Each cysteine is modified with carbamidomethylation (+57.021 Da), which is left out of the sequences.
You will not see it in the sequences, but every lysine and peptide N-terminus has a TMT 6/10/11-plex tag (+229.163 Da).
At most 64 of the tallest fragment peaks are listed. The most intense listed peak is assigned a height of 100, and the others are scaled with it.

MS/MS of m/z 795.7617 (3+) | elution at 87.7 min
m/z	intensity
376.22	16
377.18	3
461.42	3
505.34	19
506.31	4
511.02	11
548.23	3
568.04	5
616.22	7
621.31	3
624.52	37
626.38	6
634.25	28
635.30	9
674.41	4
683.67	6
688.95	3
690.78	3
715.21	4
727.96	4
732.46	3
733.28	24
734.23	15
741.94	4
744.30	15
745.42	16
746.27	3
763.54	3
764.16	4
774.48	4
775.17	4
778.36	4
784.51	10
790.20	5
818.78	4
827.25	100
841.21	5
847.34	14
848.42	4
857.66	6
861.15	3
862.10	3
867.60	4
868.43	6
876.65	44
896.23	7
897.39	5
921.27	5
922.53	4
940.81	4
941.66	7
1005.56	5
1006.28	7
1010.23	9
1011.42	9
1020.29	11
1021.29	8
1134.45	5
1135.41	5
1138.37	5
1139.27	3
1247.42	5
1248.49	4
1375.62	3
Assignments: [(827.25, "b_12++"), (876.65, "b_13++"), (624.52, "b_9++"), (634.25, "y_3+"), (733.28, "y_4+"), (505.34, "y_2+"), (376.22, "y_1+"), (745.42, "b_11++"), (1020.29, "b_7+"), (1010.23, "y_6+"), (635.30, "y_3+ isotope"), (1021.29, "b_7+ isotope"), (896.23, "y_5+"), (616.22, "y_3-H2O+"), (626.38, "y_8++"), (1005.56, "b_15++"), (1138.37, "y_7+"), (1247.42, "b_9+"), (897.39, "y_5+ isotope"), (1134.45, "b_8+"), (921.27, "b_6+"), (715.21, "y_4-H2O+"), (940.81, "b_14++"), (506.31, "y_2+ isotope"), (1248.49, "b_9+ isotope"), (377.18, "y_1+ isotope"), (1139.27, "y_7+ isotope"), (1375.62, "b_10+")]
Plausible peptides:
1. LTYQDAVNLQNYVEEK 0.99
Modifications: only the fixed ones
Theoretical neutral mass: 2384.2629 Da
Precursor error: +0.1 ppm
Backbone bonds with an ion: 10 of 15
Protein match: E3 ubiquitin-protein ligase UBR5 (Ubr5, Q80TP3)
Protein positions: 1813-1828
Organism: Mus musculus
Measured neutral mass: 2384.263 Da
Order not shown by the fragments: L1-A6

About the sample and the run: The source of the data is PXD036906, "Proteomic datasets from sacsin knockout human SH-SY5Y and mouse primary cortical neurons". Sample source (organism): Mus musculus. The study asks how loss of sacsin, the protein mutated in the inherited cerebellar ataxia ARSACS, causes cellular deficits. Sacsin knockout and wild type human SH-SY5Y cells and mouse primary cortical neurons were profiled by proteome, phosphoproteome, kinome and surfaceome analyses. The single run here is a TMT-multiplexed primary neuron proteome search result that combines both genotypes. The proteins had been digested by trypsin. The fragmentation method was CID. Expect fragment mass errors of up to 0.5 m/z.